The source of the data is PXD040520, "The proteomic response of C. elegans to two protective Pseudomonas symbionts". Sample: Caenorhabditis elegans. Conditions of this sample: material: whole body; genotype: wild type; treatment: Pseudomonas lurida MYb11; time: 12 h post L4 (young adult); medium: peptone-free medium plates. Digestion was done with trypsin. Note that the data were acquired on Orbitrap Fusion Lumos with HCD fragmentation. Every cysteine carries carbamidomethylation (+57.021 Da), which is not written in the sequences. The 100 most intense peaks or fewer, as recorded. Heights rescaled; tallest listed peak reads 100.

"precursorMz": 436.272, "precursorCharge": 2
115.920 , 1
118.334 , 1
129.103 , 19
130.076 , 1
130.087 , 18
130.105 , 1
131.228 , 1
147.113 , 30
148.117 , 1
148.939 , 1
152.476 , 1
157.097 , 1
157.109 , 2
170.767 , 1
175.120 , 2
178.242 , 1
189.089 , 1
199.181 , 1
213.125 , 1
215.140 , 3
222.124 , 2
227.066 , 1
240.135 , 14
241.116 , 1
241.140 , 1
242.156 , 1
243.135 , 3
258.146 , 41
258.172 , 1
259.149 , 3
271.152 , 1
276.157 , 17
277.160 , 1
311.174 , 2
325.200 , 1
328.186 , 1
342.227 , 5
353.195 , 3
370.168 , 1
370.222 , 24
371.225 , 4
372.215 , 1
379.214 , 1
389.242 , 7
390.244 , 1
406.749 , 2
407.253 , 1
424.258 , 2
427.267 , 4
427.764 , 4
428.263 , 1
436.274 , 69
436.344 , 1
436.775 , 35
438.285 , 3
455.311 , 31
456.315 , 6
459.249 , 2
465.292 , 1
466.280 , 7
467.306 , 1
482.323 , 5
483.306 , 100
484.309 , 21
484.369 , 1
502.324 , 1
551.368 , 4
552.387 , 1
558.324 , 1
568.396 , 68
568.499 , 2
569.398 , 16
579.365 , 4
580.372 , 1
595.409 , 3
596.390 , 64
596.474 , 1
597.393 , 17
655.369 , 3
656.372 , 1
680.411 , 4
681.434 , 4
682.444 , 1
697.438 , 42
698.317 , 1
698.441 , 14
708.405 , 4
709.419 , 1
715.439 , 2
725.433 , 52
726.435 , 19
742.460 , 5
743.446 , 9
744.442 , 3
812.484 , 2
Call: RGGVIIEK
Match probability: 99%
Also possible: -
PTMs: none
Bonds covered: 6 of 7
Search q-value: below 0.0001
Neutral mass: 870.529 Da
What each peak is: y1-H2O 129.10; y1-NH3 130.09; y1-H2O isotope 130.11; y1 147.11; y1 isotope 148.12; int GV 157.10; int IE-CO 215.14; b5++ 242.16; int IE 243.14; y2-H2O 258.15; y2-H2O isotope 259.15; b3 271.15; y2 276.16; y2 isotope 277.16; a4 342.23; b4-NH3 353.20; b4 370.22; b4 isotope 371.23; y3-NH3 372.22; y3 389.24; y3 isotope 390.24; precursor-H2O++ 427.27; precursor++ 436.27; precursor++ isotope 436.78; a5 455.31; a5 isotope 456.32; b5-H2O 465.29; b5-NH3 466.28; b5 483.31; b5 isotope 484.31; y4 502.32; a6 568.40; a6 isotope 569.40; b6-NH3 579.37; b6-NH3 isotope 580.37; b6 596.39; b6 isotope 597.39; a7 697.44; a7 isotope 698.44; b7-NH3 708.41; y7 715.44; b7 725.43; b7 isotope 726.44